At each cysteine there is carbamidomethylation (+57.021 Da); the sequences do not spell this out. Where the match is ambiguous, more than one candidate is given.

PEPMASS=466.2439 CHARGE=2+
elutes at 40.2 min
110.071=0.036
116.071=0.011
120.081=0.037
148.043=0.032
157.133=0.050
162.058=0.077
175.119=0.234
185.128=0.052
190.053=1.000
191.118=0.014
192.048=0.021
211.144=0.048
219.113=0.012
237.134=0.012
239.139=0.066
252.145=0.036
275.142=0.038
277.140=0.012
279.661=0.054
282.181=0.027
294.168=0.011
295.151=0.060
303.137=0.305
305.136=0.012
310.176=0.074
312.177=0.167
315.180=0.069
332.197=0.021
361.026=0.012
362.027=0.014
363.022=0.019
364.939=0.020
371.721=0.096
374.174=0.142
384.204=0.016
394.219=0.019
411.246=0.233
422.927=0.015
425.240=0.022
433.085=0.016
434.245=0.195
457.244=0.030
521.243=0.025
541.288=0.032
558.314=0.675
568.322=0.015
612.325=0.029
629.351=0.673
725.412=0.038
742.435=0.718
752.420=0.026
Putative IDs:
  (ac)-M(ox)LAFVHR (prob. 0.99)
Mods: acetylation on the N-terminus and oxidation on M1
From protein: ARF GTPase-activating protein GIT2 (GIT2, Q14161)
Residues: 113-119
Precursor neutral mass: 930.473 Da
Residues the ladder does not order: none
Explained peaks:
immonium H 110.071
immonium F 120.081
int(LA-CO) 157.133
a1 162.058
y1 175.119
int(LA) 185.128
b1 190.053
int(AF-CO) 191.118
int(AF) 219.113
int(VH) 237.134
b2-CH4SO 239.139
a2 275.142
y4 2+ 279.661
y2-H2O 294.168
y2-NH3 295.151
b2 303.137
b3-CH4SO 310.176
y2 312.177
y5 2+ 315.180
int(LAF) 332.197
y6 2+ 371.721
b3 374.174
int(FVH) 384.204
y3-NH3 394.219
y3 411.246
parent-CH4SO 2+ 434.245
parent-H2O 2+ 457.244
b4 521.243
y4-NH3 541.288
y4 558.314
y5-NH3 612.325
y5 629.351
y6-NH3 725.412
y6 742.435

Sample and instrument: The biological source of the sample is Homo sapiens. Frag. method: HCD.